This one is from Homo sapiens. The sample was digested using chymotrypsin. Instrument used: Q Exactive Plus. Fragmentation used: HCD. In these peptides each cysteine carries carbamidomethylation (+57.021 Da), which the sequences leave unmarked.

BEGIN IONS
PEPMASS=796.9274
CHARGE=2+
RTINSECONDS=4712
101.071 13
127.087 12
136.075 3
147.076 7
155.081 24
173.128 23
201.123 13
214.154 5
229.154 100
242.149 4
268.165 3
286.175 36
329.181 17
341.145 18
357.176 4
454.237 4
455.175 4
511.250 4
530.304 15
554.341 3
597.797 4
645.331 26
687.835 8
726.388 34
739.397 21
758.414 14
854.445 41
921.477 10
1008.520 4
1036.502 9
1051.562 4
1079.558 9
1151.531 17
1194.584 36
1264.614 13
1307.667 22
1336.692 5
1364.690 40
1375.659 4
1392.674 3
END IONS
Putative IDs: {"LRVNAGDQPGADLGPL": 0.90}
Modified residues: none | Mass error: +5.3 ppm | Matched intensity: 73% | Backbone bonds with an ion: 8 of 15 | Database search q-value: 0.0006 | From protein: Methylmalonate-semialdehyde/malonate-semialdehyde dehydrogenase [acylating], mitochondrial (ALDH6A1, Q02252) | Species: Homo sapiens | Neutral mass: 1591.840 Da | Specificity: one end was not made by the enzyme
Annotated peaks:
Imm-Q 101.07
internal PG-CO 127.09
internal PG 155.08
y2 229.15
y3-H2O 268.17
y3 286.18
internal DQP 341.15
internal GADL 357.18
internal PGADLG 511.25
b5 554.34
b12++ 597.80
b13-H2O++ 645.33
b7 726.39
y8 739.40
b8 854.45
b10 1008.52
a11 1051.56
b11 1079.56
b12 1194.58
b13 1307.67
a14 1336.69
b14 1364.69